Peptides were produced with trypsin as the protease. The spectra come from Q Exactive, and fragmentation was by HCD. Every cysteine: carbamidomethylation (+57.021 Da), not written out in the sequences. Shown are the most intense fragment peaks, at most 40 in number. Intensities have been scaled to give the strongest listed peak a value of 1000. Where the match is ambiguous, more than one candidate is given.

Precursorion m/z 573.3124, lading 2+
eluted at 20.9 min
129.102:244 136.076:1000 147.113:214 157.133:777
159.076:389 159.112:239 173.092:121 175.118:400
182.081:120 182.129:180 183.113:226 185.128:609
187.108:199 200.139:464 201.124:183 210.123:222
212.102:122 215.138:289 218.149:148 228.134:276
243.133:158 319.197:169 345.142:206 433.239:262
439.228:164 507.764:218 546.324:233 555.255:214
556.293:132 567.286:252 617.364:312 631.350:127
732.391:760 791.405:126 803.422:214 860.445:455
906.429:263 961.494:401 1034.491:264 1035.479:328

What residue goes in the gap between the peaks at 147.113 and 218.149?
A difference of 71.036 is observed; it matches alanine (A), residue mass 71.037.

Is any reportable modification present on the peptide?
Negative.

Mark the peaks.
- y1 +K, 147.113
- y2 +A, 218.149
- y3 +T, 319.197
- y7, 732.391
- y8 +A, 803.422
- y9 +G, 860.445
- y10 +T, 961.494
- b2 +LA, 185.128
- y1-H2O, 129.102
- y2-H2O, 200.139
- y2-NH3, 201.124
- y11-H2O++, 507.764
- a2, 157.133

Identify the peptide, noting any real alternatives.
1. LATGANALDTAK [secure]

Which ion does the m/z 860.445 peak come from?
That's y9 at m/z 860.445, in other words the last 9 residues (GANALDTAK), charge 1+.

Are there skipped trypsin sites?
The peptide contains none.